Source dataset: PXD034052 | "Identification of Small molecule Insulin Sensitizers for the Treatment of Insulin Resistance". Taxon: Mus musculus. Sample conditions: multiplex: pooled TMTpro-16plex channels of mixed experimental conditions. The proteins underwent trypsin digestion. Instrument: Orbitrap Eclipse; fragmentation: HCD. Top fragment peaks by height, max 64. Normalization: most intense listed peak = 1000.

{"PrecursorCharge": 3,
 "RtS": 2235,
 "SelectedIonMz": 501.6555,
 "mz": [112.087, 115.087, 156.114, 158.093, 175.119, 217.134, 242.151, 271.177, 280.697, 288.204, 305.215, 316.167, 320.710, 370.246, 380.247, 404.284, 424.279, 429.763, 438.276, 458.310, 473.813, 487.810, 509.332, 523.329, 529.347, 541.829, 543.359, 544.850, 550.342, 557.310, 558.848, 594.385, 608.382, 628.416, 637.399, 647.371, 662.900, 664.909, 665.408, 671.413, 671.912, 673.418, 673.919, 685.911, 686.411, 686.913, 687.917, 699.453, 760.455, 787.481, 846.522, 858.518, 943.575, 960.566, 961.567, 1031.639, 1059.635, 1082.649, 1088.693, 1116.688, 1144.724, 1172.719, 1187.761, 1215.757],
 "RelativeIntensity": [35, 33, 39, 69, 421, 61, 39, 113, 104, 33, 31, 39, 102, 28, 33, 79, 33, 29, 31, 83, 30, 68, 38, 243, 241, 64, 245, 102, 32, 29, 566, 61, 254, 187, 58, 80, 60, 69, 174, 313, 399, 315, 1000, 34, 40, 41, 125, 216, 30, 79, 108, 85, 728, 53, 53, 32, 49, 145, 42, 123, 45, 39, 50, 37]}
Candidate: [+304.2071]-VRPFAVAAVLR (99%)
Mass error: +1.9 ppm; Bond coverage: 10 of 10; From protein: Phenylalanine--tRNA ligase beta subunit (Farsb, Q9WUA2); Position in protein: 117-127; Organism: Mus musculus; Neutral mass: 1501.945 Da; Residues whose order the peaks leave open: none
Annotation:
m/z 112.09: immonium R-NH3
m/z 158.09: y1-NH3
m/z 175.12: y1
m/z 242.15: internal AVA
m/z 271.18: y2-NH3
m/z 280.70: b2(2+)
m/z 288.20: y2
m/z 305.22: whole tag
m/z 316.17: internal PFA
m/z 320.71: b3-NH3(2+)
m/z 370.25: y3-NH3
m/z 404.28: b1
m/z 429.76: b5-NH3(2+)
m/z 438.28: b5(2+)
m/z 458.31: y4
m/z 487.81: b6(2+)
m/z 523.33: b7(2+)
m/z 529.35: y5
m/z 541.83: y10-NH3(2+)
m/z 543.36: b2-NH3
m/z 550.34: y10(2+)
m/z 557.31: internal PFAVAA
m/z 558.85: b8(2+)
m/z 608.38: b9(2+)
m/z 628.42: y6
m/z 699.45: y7
m/z 787.48: b4-NH3
m/z 846.52: y8
m/z 858.52: b5-NH3
m/z 943.58: y9
m/z 1082.65: y10-NH3
m/z 1088.69: a8
m/z 1116.69: b8
m/z 1187.76: a9
m/z 1215.76: b9